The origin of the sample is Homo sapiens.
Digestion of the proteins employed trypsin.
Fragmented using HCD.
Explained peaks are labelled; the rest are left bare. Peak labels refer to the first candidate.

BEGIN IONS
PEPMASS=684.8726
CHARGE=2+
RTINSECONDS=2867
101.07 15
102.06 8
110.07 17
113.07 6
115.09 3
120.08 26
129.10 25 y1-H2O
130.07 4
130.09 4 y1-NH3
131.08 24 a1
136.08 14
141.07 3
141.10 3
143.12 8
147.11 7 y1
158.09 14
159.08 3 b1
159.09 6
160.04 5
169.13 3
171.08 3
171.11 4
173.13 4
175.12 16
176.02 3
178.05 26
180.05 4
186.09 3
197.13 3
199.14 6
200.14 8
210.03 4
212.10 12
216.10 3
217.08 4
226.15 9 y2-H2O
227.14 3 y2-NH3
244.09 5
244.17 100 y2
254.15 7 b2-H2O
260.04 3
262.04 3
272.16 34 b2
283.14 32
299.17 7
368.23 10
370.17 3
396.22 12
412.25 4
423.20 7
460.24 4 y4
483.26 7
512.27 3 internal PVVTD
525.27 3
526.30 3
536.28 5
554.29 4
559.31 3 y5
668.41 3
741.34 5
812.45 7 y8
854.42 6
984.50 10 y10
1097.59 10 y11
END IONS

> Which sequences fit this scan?
[+57.0215]-TLLGDGPVVTDPK, 0.90

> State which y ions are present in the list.
y1, y2, y4, y5, y8, y10 and y11.